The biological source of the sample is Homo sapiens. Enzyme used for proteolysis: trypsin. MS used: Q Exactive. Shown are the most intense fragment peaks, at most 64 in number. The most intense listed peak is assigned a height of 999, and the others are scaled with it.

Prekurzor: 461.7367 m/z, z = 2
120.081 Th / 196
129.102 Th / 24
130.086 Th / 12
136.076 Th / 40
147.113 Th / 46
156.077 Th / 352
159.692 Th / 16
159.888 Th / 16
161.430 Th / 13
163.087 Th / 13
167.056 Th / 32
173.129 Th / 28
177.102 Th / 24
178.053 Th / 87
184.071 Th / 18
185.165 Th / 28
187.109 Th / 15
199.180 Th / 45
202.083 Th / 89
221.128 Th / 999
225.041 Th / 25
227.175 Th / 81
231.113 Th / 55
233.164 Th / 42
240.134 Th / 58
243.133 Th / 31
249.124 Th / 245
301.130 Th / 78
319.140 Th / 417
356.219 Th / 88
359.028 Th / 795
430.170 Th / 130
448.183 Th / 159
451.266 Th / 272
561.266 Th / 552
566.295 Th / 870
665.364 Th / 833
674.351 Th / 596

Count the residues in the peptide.
7 amino acid residues.

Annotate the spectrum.
156.08 = y1 +H, 319.14 = y2 +Y, 448.18 = y3 +E, 561.27 = y4 +L, 674.35 = y5 +L, 249.12 = b2 +TF, 301.13 = y2-H2O, 430.17 = y3-H2O, 231.11 = b2-H2O, 221.13 = a2, 199.18 = int LL-CO, 227.18 = int LL, 243.13 = int LE, 356.22 = int LLE, 120.08 = F immonium, 136.08 = Y immonium

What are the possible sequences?
TFLLEYH
Chance of being right: 99%

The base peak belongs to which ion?
At m/z 221.128: a2, corresponding to the first 2 residues (TF), charge 1+, minus CO.

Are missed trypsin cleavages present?
None present.

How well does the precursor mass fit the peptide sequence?
Since the calculated m/z is 461.7371, the error works out to -0.8 ppm.